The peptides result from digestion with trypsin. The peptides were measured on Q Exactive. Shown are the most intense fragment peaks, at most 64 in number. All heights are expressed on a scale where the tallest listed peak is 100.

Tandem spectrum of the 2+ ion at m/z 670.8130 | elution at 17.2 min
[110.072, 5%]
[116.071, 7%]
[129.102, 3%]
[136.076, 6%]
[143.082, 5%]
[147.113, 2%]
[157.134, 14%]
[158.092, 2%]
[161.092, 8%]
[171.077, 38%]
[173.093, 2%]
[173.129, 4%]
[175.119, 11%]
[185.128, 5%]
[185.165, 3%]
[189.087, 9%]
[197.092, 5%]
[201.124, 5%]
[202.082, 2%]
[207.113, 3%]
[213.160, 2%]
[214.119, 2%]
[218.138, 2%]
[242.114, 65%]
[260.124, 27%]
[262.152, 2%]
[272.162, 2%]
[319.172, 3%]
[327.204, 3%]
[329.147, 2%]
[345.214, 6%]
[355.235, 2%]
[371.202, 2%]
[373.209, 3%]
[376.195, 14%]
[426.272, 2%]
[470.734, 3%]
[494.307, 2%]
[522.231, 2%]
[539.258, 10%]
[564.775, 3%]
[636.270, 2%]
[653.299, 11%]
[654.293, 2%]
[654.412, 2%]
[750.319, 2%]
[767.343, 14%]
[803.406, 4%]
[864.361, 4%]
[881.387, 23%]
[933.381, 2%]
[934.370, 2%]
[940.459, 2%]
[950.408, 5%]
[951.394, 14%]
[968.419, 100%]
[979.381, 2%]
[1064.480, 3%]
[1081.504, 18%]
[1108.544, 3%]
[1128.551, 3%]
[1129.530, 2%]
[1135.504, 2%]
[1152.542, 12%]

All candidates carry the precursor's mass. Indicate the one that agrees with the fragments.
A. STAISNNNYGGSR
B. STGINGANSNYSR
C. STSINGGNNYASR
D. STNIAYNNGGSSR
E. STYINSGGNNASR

A; STAISNNNYGGSR.

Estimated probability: 99%
Peak labels:
imm(Y)	136.076
internal AI-CO	157.134
y1-NH3	158.092
a2	161.092
b2-H2O	171.077
internal TA	173.093
internal IS-CO	173.129
y1	175.119
internal AI	185.128
b2	189.087
internal IS	201.124
internal SN	202.082
b3-H2O	242.114
b3	260.124
y2	262.152
internal AIS	272.162
y3	319.172
a4	345.214
b4	373.209
y4	376.195
y5-NH3	522.231
y5	539.258
y6-NH3	636.270
y6	653.299
y7-NH3	750.319
y7	767.343
y8-NH3	864.361
y8	881.387
y9-H2O	950.408
y9-NH3	951.394
y9	968.419
y10-NH3	1064.480
y10	1081.504
y11-NH3	1135.504
y11	1152.542